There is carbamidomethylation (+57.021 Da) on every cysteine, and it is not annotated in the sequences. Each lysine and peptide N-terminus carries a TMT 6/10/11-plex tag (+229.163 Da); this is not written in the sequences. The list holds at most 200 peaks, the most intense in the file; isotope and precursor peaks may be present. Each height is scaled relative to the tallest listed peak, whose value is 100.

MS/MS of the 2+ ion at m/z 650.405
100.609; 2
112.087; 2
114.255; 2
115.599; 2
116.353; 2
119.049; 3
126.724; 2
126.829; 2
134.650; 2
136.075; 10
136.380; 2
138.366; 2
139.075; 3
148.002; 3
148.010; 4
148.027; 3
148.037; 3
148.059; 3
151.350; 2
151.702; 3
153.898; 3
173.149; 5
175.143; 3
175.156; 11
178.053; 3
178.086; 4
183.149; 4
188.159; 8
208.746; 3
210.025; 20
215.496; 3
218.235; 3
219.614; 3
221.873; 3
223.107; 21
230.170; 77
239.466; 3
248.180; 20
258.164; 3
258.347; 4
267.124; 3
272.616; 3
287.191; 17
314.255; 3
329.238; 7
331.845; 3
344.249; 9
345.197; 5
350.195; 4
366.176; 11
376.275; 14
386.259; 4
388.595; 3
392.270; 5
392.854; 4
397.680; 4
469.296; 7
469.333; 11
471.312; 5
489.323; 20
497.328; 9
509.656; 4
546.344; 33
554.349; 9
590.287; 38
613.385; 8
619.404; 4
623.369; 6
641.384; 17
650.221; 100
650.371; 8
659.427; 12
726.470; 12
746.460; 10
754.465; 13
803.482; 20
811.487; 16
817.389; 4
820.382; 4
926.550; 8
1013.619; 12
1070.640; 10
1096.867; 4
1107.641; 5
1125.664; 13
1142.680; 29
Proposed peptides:
* GPIGSIGP(+15.99)K - very likely
Molecular formula: C53[13C]8H104N12[15N]2O16
Theoretical neutral mass: 1298.7964 Da
Matched intensity: 39%
Bond coverage: 7 of 8
Protein: Collagen alpha-3(VI) chain (Col6a3, E9PWQ3)
Location: 2041-2049
Measured neutral mass: 1298.795 Da
Ion assignments:
cleaved tag: 230.170
b1: 287.191
y1: 376.275
a3: 469.333
y2-H2O: 471.312
y2: 489.323
b3: 497.328
y3: 546.344
b4: 554.349
a5: 613.385
b5-H2O: 623.369
b5: 641.384
y4: 659.427
a6: 726.470
y5: 746.460
b6: 754.465
y6: 803.482
b7: 811.487
y8: 1013.619

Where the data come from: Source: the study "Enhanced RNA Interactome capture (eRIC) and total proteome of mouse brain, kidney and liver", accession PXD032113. In terms of species, the sample is from Mus musculus. Recorded for this sample: strain: C57BL/6J; genotype: wild type. Cleaved with trypsin. MS/MS acquired on Orbitrap Fusion Lumos.